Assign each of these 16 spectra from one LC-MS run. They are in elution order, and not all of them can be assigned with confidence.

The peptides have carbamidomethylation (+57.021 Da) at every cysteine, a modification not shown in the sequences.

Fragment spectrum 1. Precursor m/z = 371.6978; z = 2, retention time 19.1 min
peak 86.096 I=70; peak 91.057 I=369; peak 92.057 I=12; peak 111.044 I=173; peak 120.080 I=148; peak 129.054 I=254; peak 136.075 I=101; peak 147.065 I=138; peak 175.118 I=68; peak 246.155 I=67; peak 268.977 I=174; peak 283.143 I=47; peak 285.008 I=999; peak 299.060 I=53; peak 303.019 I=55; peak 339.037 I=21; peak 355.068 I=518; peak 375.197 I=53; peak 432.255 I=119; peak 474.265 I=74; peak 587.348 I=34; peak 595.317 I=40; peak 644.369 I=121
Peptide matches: no confident match

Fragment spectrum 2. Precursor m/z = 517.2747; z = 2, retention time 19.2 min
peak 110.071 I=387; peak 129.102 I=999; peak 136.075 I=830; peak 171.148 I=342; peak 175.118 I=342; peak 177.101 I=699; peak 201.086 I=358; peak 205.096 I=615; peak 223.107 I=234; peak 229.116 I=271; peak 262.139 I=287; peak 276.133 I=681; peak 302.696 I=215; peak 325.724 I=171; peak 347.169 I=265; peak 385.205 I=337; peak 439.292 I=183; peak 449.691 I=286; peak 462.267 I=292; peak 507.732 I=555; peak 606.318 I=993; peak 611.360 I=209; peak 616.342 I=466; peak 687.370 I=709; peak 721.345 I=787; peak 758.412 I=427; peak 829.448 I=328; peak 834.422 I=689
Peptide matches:
1. GFAAAVGNAQK (very likely)
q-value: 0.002
Taxon: Mycolicibacterium smegmatis
Assignments: 129.102 y(1)-H2O, 687.370 y(7), 177.101 a(2), 276.133 b(3), 205.096 b(2), 616.342 y(6), 758.412 y(8), 829.448 y(9), 347.169 b(4)

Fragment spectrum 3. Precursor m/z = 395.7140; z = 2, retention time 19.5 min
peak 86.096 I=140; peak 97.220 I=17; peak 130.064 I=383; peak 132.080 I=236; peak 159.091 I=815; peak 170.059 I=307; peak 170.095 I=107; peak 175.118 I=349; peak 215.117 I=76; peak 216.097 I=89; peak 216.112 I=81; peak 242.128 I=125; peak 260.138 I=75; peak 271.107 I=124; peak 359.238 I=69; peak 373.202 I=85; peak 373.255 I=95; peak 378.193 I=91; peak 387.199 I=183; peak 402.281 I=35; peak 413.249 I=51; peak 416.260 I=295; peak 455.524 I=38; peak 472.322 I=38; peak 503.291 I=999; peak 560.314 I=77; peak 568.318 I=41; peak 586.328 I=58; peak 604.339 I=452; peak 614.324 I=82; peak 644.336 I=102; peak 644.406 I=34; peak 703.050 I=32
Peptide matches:
1. WTSGALR (very likely)
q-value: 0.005
Taxon: Mycolicibacterium smegmatis
Assignments: 503.291 y(5), 159.091 immonium W, 604.339 y(6), 175.118 y(1), 416.260 y(4), 387.199 parent-NH3++, 86.096 immonium L/I, 216.097 SGA internal, 260.138 a(2), 359.238 y(3), 586.328 y(6)-H2O
Another precursor seems to contribute: KGQVMTAVVVR/3 at m/z 396.57, with 373.255 y(3), 413.249 b(4), 472.322 y(4), 644.406 y(6)

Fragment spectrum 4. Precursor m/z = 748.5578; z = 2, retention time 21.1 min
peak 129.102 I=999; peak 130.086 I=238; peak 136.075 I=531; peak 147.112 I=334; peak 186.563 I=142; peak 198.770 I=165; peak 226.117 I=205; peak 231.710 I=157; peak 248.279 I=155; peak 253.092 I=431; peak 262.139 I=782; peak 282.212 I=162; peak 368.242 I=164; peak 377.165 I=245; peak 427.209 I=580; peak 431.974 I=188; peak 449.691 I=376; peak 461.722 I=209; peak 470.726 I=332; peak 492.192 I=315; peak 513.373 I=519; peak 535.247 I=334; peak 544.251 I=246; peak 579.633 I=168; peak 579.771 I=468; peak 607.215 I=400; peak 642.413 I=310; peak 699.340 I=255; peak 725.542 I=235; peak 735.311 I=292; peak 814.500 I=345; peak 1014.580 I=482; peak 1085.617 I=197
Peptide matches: unidentified

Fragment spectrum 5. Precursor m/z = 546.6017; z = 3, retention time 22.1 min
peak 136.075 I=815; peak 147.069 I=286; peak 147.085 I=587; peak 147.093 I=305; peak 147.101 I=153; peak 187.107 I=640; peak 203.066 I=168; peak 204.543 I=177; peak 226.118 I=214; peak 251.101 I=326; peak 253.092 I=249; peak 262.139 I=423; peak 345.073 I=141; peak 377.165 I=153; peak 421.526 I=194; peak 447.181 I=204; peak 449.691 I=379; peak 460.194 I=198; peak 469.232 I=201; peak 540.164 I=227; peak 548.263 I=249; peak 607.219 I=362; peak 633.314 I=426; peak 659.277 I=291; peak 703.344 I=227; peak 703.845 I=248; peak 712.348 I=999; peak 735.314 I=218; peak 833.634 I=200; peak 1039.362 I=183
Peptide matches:
1. DVGTGISASDRATTMR (very likely)
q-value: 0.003
Taxon: Mycolicibacterium smegmatis
Assignments: 712.348 y(14)++, 187.107 a(2), 633.314 y(12)++, 548.263 y(10)++, 703.845 y(14)-NH3++, 703.344 y(14)-H2O++, 469.232 y(8)++

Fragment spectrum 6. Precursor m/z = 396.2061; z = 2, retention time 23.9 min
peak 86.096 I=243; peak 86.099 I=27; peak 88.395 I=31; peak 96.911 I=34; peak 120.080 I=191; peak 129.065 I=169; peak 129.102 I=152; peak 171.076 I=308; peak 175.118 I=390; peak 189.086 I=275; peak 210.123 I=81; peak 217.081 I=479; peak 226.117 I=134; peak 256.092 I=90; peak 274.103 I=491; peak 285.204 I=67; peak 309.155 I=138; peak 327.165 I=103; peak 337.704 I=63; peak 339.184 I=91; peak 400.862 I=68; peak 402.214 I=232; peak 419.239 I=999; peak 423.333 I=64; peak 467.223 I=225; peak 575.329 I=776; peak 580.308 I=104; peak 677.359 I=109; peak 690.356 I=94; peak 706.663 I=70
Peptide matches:
1. TDGVPFR (very likely)
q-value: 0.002
Assignments: 419.239 y(3), 575.329 y(5), 274.103 b(3), 217.081 b(2), 175.118 y(1), 189.086 a(2), 402.214 y(3)-NH3, 120.080 immonium F, 690.356 y(6), 256.092 b(3)-H2O

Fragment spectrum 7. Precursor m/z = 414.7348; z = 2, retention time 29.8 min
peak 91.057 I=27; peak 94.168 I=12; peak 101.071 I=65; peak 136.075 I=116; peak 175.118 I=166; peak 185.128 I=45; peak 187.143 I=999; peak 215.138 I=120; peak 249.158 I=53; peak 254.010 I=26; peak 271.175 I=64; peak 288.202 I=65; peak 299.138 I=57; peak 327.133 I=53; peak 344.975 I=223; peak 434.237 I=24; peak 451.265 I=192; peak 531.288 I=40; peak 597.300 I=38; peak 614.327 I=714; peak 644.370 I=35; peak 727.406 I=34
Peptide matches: no peptide assigned

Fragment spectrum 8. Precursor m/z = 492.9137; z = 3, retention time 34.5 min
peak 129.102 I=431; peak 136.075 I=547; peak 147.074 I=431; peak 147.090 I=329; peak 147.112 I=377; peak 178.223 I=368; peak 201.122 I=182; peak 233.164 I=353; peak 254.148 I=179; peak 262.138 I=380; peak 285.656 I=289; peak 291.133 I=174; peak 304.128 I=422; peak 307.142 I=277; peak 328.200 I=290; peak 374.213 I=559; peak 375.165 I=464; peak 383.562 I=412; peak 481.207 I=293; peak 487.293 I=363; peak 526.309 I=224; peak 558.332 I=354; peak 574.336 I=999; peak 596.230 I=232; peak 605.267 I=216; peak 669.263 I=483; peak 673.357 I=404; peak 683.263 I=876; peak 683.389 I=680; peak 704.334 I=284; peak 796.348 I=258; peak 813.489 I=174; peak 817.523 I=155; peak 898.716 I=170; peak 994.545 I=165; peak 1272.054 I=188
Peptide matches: not identified
Seems to contain ions of: CLKAPILSDSSCK/3 at m/z 493.58, with 147.112 y(1), 307.142 y(2), 481.207 y(4), 596.230 y(5), 683.263 y(6), 683.389 b(6), 796.348 y(7)

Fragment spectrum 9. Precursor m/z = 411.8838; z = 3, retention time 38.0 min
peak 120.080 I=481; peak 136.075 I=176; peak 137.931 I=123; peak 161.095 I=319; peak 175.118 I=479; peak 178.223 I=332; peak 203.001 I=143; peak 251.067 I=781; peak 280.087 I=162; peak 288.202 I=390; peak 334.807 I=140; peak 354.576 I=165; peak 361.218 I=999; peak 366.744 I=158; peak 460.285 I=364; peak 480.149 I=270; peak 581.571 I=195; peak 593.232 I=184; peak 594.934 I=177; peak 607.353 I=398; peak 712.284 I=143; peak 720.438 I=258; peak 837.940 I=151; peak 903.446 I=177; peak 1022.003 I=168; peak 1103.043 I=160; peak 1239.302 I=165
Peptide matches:
1. NFDHIFVSVR (near certain)
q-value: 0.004
Taxon: Mycolicibacterium smegmatis
Assignments: 361.218 y(3), 120.080 immonium F, 175.118 y(1), 607.353 y(5), 460.285 y(4), 720.438 y(6)

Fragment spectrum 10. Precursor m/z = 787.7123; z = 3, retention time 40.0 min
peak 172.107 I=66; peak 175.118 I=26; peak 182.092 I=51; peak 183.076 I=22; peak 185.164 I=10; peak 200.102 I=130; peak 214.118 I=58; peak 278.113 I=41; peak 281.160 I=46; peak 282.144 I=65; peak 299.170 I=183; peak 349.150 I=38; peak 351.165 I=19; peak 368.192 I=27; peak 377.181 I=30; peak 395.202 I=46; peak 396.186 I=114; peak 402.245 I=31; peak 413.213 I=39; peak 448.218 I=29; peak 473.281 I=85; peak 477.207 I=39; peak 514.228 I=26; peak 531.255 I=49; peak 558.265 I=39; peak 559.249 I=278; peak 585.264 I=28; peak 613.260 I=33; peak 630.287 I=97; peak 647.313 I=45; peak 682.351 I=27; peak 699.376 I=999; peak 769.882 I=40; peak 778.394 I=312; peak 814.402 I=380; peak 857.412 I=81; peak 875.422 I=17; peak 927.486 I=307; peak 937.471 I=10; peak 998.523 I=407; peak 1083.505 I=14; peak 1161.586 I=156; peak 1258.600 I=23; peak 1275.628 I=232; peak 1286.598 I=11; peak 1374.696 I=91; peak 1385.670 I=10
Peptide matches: not identified
Seems to contain ions of: QAVNYAIDPEALNR/2 at m/z 787.40, with 175.118 y(1), 200.102 b(2), 299.170 b(3), 402.245 y(3), 413.213 b(4), 473.281 y(4), 647.313 b(6), 699.376 y(6), 814.402 y(7), 875.422 b(8), 927.486 y(8), 998.523 y(9), 1161.586 y(10), 1275.628 y(11), 1374.696 y(12)

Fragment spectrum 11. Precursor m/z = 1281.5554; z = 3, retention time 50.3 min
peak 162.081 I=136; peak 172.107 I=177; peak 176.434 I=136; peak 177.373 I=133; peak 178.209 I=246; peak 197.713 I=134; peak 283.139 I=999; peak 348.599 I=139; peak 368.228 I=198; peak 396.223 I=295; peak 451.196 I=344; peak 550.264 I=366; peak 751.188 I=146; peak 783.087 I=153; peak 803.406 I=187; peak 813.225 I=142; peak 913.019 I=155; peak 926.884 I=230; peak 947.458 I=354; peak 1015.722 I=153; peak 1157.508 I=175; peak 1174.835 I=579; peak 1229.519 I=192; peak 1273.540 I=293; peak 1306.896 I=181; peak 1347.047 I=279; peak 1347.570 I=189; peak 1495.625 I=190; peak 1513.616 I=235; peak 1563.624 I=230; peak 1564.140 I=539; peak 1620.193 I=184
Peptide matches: none found

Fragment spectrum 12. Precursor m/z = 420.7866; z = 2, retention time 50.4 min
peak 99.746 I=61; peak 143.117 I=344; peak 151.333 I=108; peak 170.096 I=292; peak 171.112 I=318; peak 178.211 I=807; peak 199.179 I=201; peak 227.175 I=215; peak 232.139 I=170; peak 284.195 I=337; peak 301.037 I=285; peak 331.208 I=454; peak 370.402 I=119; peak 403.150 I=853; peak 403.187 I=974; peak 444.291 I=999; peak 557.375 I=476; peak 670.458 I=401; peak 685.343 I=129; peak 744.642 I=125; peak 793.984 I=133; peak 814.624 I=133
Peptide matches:
1. GLLLLVGR (very likely)
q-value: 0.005
Taxon: Mycolicibacterium smegmatis
Assignments: 444.291 y(4), 557.375 y(5), 331.208 y(3), 670.458 y(6), 143.117 a(2), 284.195 b(3), 171.112 b(2), 227.175 LL internal, 199.179 LL-CO internal, 232.139 y(2)

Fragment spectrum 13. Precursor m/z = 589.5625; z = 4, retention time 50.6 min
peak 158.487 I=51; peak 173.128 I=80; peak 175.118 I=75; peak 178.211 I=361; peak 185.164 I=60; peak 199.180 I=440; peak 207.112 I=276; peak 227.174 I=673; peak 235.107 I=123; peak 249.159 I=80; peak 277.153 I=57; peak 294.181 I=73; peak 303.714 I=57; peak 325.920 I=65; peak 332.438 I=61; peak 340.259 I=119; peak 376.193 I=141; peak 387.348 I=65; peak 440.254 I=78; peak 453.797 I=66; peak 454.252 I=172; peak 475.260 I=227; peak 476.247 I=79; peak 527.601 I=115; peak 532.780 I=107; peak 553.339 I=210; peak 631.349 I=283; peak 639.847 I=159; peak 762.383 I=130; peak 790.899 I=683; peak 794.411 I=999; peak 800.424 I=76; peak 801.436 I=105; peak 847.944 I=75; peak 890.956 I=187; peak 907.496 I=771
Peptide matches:
1. YAIGGLSLGGGMTIGHVLDRPDR (very likely)
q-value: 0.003
Taxon: Mycolicibacterium smegmatis
Assignments: 790.899 y(15)++, 207.112 a(2), 890.956 y(17)++, 639.847 y(11)++, 762.383 y(14)++, 235.107 b(2), 527.601 y(15)+++, 532.780 y(9)++, 175.118 y(1)

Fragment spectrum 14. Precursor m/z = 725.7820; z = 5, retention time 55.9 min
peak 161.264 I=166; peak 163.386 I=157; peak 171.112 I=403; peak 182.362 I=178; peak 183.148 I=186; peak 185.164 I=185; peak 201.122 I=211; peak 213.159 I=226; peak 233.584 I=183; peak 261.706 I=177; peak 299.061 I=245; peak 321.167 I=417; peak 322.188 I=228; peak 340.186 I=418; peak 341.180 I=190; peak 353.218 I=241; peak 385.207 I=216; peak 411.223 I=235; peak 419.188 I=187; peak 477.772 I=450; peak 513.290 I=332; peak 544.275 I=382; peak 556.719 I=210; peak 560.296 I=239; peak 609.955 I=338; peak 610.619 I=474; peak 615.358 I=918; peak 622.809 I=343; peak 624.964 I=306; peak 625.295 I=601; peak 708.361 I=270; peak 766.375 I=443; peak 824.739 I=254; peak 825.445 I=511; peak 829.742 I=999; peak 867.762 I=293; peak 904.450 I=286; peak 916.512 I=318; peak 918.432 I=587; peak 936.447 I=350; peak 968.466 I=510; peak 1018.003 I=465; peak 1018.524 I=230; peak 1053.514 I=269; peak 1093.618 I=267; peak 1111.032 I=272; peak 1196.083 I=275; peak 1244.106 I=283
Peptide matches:
1. LHAPPVPLEALPAVDAVVISHDHYDHLDIDTVR (toss-up)
Assignments: 829.742 y(22)+++, 615.358 b(6), 918.432 y(15)++, 477.772 b(9)++, 340.186 PLE internal, 513.290 b(10)++, 1244.106 y(22)++, 353.218 ALPA internal, 411.223 PLEA internal, 322.188 b(3), 385.207 VDAV internal

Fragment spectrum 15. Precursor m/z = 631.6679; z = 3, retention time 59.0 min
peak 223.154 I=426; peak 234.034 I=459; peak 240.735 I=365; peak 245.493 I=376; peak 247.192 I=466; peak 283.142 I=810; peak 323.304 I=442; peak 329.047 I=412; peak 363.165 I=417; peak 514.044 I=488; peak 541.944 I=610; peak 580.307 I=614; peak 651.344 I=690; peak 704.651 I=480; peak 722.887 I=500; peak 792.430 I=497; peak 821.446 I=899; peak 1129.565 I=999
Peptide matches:
1. YFTYRDILGIAYAQAK (very likely)
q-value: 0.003
Assignments: 1129.565 b(9), 821.446 y(8), 283.142 a(2), 651.344 y(6), 580.307 y(5), 363.165 YAQ internal

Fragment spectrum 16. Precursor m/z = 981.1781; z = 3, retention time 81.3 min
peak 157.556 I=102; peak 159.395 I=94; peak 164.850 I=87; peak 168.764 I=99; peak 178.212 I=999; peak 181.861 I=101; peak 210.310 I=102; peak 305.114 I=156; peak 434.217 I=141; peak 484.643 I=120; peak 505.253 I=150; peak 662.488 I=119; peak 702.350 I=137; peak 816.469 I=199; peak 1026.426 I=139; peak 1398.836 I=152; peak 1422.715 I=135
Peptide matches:
1. QVTFLRPDETSFVLDYDVLVVAAGMR (toss-up)
Assignments: 816.469 y(8), 505.253 y(5), 434.217 y(4), 702.350 b(12)-H2O++

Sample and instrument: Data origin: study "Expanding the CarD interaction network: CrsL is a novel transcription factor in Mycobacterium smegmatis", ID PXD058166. Species sampled: Mycolicibacterium smegmatis. Anti-FLAG M2 resin immunoprecipitation from lysates, elution with 3x FLAG peptide, tryptic digestion; nanoLC on Acclaim PepMap100 50 cm column coupled to Orbitrap Fusion Lumos, label-free. Experimental condition: material: cells; genotype: ApeB-FLAG; treatment: anhydrotetracycline induction; dose: 10 ng/mL anhydrotetracycline; time: stationary phase (24 h); medium: Middlebrook 7H9 with 0.2% glycerol and 0.05% Tween 80; extract: anti-FLAG immunoprecipitation eluate. The digestion used trypsin. Fragmentation was carried out by HCD, with Orbitrap Fusion Lumos as the instrument.